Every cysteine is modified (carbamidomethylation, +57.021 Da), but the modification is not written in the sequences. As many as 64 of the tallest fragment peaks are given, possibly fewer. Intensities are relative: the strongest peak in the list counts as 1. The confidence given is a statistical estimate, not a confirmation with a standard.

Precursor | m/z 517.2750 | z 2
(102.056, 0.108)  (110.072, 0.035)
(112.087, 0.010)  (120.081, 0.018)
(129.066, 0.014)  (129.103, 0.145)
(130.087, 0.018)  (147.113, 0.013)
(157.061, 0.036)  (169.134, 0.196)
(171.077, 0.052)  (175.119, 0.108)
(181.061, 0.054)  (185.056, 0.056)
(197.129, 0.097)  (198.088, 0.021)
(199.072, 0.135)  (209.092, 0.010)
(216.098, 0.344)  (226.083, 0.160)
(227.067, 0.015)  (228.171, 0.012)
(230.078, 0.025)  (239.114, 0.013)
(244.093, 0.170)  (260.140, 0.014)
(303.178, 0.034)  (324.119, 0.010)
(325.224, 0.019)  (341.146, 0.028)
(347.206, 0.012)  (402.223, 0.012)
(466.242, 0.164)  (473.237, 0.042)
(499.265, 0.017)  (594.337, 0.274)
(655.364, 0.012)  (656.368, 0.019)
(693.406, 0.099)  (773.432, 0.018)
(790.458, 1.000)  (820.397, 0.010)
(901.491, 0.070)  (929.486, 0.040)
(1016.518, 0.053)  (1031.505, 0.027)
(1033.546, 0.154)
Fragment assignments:
- y1, 175.119
- y2, 303.178
- y3, 466.242
- y4, 594.337
- y5, 693.406
- y5^2+, 347.206
- y6, 790.458
- b2, 244.093
- b3, 341.146
- y6-17, 773.432
- y7-18, 901.491
- b2-18, 226.083
- b2-17, 227.067
- b3-17, 324.119
- a2, 216.098
- precursor, 1033.546
- int(PV-28), 169.134
- int(PV), 197.129
- int(VK), 228.171
- int(PVK), 325.224
- imm(E), 102.056
- imm(R-17), 112.087
Best candidate: NEPVKYQR (99%)
Molecular formula: C45H72N14O14
Calculated mass: 1032.5352 Da
Share of listed intensity explained: 78%
Cleavages seen: 6 of 7
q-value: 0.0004
Measured neutral mass: 1032.535 Da
Order not fixed by the main ion series: N1-E2

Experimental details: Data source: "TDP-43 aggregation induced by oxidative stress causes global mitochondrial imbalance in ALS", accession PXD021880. The sample was sourced from Mus musculus. The proteins underwent trypsin digestion. Tandem mass spectra were obtained on Q Exactive HF. Multiply charged fragments may be listed at their singly charged m/z, since the data were charge-deconvoluted.